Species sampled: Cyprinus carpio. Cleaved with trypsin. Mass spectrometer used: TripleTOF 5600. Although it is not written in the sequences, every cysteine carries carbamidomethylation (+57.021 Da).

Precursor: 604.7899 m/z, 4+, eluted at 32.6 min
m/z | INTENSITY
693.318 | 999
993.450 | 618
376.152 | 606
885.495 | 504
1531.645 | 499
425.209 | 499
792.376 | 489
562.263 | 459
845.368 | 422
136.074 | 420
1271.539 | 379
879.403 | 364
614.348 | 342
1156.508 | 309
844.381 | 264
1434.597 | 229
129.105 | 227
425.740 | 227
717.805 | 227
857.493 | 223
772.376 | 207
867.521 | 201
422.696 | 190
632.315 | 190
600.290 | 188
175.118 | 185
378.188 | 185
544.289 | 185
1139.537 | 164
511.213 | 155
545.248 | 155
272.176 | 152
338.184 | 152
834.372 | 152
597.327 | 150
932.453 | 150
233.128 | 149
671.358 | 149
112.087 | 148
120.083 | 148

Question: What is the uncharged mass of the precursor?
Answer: Neutral mass: 2415.130 Da; formula: (m/z − 1.00728) × 4.

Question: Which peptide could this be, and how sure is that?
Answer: RKTNNLGTPYDYNSVMHYSR [0.99]

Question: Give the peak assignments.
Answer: R-NH3 immonium 112.09, Y immonium 136.07, y1 175.12, y3 425.21, y12+++ 511.21, y4-NH3 545.25, y4 562.26, precursor-H2O++++ 600.29, b5 614.35, y5 693.32, y11++ 717.81, y6 792.38, y14++ 845.37, a8 857.49, y7 879.40, b8 885.50, y8 993.45, y9 1156.51, y10 1271.54, y11 1434.60, y12 1531.65

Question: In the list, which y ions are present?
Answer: y1, y3, y4, y5, y6, y7, y8, y9, y10, y11, y12 and y14.

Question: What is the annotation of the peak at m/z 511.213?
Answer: m/z 511.213 is due to y12+++, that is, the last 12 residues (PYDYNSVMHYSR), charge 3+.

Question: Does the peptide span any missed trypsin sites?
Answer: Missed sites: 2, after R1 and K2.